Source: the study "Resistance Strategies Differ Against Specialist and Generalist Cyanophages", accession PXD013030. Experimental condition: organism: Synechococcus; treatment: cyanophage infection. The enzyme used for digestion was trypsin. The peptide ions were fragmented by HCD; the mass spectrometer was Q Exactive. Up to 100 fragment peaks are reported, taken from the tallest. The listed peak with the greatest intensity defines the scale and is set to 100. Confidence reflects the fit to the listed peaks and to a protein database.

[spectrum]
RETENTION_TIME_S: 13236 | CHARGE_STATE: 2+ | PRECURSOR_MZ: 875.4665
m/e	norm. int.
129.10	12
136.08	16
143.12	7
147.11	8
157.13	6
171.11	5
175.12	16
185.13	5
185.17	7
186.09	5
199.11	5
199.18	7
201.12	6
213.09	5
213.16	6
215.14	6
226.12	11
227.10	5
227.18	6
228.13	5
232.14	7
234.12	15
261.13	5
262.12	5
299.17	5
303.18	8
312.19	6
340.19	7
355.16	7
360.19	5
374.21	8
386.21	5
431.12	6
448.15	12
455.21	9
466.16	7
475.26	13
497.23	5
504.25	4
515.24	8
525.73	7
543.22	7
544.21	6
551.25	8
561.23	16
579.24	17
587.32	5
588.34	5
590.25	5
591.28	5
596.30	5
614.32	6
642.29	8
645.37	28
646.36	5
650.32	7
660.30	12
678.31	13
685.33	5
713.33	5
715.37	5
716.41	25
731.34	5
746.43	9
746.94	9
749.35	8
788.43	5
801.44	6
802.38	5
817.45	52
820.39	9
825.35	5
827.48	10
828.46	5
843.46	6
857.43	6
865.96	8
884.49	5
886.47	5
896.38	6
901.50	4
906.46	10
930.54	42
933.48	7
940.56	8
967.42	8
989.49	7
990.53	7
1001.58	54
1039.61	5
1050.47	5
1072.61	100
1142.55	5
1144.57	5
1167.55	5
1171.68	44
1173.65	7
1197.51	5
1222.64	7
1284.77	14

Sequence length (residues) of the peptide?
19 amino acid residues.

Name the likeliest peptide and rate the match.
SSGSM[Oxidation]LVAALTAGLTAAGR
P(correct): 99%

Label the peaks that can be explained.
  143.12 internal VA-CO
  157.13 internal AL-CO
  171.11 internal VA
  175.12 y1
  185.13 internal AL
  185.17 internal LV-CO
  213.16 internal LV
  215.14 internal LT
  232.14 y2
  261.13 internal M[Oxidation]L
  303.18 y3
  360.19 internal M[Oxidation]LV
  374.21 y4
  448.15 b5-H2O
  466.16 b5
  475.26 y5
  515.24 b6-CH4SO
  551.25 a6
  561.23 b6-H2O
  579.24 b6
  614.32 b7-CH4SO
  645.37 y7
  650.32 a7
  660.30 b7-H2O
  678.31 b7
  716.41 y8
  731.34 b8-H2O
  749.35 b8
  788.43 y17 2+
  802.38 b9-H2O
  817.45 y9
  820.39 b9
  843.46 precursor-CH4SO 2+
  930.54 y10
  933.48 b10
  1001.58 y11
  1072.61 y12
  1144.57 b13-H2O
  1171.68 y13
  1284.77 y14